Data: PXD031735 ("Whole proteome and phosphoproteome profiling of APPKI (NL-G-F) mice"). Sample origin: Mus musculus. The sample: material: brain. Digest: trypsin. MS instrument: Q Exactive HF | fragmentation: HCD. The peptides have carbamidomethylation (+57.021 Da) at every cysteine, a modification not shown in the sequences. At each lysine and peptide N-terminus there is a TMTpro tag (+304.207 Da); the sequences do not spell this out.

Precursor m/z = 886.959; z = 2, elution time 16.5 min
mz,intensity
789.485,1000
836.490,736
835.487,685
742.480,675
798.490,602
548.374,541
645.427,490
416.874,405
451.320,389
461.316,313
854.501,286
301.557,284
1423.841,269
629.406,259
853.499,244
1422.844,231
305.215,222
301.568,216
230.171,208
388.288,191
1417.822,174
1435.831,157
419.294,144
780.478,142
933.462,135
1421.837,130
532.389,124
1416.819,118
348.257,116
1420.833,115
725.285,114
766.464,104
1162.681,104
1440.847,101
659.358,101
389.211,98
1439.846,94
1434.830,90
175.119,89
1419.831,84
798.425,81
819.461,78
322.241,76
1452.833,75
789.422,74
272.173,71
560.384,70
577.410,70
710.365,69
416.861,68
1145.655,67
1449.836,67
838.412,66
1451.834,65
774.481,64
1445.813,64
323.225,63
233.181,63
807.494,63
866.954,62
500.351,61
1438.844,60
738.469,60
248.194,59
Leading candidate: RVS[Phospho]HS[Phospho]PPPK 99%
Calculated mass: 1771.9033 Da | Intensity explained: 27% | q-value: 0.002 | Species: Mus musculus
Fragment assignments: 451.320 -> y1 | 548.374 -> y2 | 645.427 -> y3 | 742.480 -> y4 | 461.316 -> b1 | 560.384 -> b2 | 629.406 -> b3-H3PO4 | 766.464 -> b4-H3PO4 | 933.462 -> b5-H3PO4 | 532.389 -> a2 | 305.215 -> cleaved tag